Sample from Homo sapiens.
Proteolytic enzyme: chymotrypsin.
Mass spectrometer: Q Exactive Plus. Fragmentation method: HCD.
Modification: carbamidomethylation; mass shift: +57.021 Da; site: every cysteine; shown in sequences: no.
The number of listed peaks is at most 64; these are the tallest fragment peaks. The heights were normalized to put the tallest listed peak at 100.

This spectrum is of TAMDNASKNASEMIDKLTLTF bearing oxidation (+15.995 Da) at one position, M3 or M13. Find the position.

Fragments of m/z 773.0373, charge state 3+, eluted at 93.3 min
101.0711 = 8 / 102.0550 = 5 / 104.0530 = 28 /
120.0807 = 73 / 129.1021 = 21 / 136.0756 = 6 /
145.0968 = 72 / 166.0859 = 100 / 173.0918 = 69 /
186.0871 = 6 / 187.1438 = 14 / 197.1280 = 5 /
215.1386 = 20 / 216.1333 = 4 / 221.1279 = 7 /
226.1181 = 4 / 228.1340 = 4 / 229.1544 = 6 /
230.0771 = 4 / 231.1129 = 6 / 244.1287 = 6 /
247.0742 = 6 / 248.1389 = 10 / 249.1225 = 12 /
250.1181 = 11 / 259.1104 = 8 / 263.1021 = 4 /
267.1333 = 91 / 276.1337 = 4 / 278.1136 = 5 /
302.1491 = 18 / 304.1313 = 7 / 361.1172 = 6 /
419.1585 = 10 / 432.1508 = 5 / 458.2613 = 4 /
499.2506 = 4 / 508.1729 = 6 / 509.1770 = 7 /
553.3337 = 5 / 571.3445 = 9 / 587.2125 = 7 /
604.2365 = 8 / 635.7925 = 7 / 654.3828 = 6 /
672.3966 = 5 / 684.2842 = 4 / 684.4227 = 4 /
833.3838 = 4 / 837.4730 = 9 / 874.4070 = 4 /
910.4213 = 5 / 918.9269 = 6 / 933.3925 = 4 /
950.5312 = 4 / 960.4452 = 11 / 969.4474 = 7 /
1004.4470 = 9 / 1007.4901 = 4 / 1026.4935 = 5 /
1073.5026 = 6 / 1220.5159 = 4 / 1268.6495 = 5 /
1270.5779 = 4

Judged by b4 at 419.1585, b6 at 604.2365 and b10 at 1004.4470, the fit is to M13 and not to M3. Answer: M13 (TAMDNASKNASEM[Oxidation]IDKLTLTF).

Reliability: 99%
Matched peaks:
  102.06 immonium E
  104.05 immonium M
  120.08 immonium F
  145.10 a2
  166.09 y1
  173.09 b2
  186.09 internal-NA
  187.14 internal-LT-CO
  197.13 internal-LT-H2O
  215.14 internal-LT
  216.13 internal-SK
  230.08 internal-DN
  244.13 internal-DK
  247.07 internal-MD
  249.12 y2-H2O
  267.13 y2
  276.13 a3
  304.13 b3
  361.12 internal-MDN
  419.16 b4
  432.15 internal-AMDN
  458.26 internal-DKLT
  587.21 b6-NH3
  604.24 b6
  684.28 b13++
  837.47 y7
  910.42 b17-NH3++
  918.93 b17++
  960.45 b18-H2O++
  969.45 b18++
  1004.45 b10
  1007.49 y18++
  1220.52 b12